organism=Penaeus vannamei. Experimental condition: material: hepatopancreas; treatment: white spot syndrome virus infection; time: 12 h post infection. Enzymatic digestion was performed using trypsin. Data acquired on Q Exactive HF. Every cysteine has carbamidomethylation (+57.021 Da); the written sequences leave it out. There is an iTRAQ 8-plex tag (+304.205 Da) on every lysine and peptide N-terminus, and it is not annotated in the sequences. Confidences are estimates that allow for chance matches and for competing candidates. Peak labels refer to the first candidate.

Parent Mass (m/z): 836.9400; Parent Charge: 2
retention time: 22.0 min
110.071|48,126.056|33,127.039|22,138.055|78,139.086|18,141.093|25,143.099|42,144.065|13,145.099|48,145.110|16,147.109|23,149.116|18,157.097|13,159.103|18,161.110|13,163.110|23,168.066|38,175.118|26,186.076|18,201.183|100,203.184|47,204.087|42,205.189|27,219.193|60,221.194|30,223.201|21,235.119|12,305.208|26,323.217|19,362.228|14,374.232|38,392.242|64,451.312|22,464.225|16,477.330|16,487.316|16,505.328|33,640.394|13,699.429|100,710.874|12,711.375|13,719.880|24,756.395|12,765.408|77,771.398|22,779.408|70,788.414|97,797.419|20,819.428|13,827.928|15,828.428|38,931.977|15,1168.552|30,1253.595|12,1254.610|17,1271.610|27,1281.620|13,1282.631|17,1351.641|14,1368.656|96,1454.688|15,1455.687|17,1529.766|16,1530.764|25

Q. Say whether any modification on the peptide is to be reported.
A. No, there is none to report.

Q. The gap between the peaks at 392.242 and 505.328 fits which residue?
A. Difference 113.086, in line with leucine or isoleucine (L/I) (residue mass 113.084).

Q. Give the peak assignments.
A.
m/z 110.071: imm(H)
m/z 235.119: y2-18
m/z 392.242: b1
m/z 464.225: y4
m/z 477.330: a2
m/z 487.316: b2-18
m/z 505.328: b2
m/z 640.394: a3
m/z 710.874: b9^2
m/z 711.375: b9^2 13C
m/z 779.408: b10^2
m/z 797.419: b4
m/z 827.928: prec-18^2
m/z 828.428: prec-17^2
m/z 1168.552: y9
m/z 1281.620: y10
m/z 1282.631: y10 13C

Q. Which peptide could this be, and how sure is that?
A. SLYEQQRPNHP
Match probability: 0.99

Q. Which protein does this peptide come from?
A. Crustacyanin subunit C (C7M84_019471, A0A423SEQ1), residues 51 to 61 (other genes whose proteins hold it: 4).